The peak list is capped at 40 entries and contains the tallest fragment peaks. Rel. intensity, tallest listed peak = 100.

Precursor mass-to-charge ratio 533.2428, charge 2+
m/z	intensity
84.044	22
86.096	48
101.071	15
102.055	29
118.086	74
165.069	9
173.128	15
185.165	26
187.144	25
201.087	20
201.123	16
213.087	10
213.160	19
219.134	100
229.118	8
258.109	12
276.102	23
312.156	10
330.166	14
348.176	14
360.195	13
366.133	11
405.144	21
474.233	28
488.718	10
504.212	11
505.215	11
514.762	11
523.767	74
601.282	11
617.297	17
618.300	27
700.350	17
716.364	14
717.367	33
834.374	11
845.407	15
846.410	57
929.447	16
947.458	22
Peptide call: TLQEEVM(+15.99)EA
Posterior probability: 0.90
PTMs: oxidation on M7
Formula: C43H72N10O19S
Mass error: +1.4 ppm
Matched intensity: 21%
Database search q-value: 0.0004
Protein: Large ribosomal subunit protein uL24m (MRPL24, Q96A35)
Observed mass: 1064.471 Da
Order not shown by the fragments: T1-E5, M7-A9
Peak assignments:
m/z 86.096: imm(L/I)
m/z 102.055: imm(E)
m/z 187.144: a2
m/z 84.044: imm(E-H2O)
m/z 201.087: y2-H2O
m/z 700.350: b6
m/z 101.071: imm(Q)
m/z 601.282: b5
m/z 366.133: y3
Probably co-isolated: IVM(+15.99)QEVETV [z=2] - y1 118.086, b2 213.160, y2 219.134, y3 348.176, b3 360.195, b5 617.297, b6 716.364, b7 845.407

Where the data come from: The material is from Homo sapiens. Sample conditions: run type: fraction series; strain: SK-N-MC expressing HLA-A*02:01; material: cells; health: Ewing sarcoma; treatment: interferon gamma; dose: 100 IU/mL; time: 24 h; extract: HLA class I peptides (bb7.2 immunoprecipitation); fraction: 7. Protease: none. Instrument = Orbitrap Fusion; fragmentation = HCD.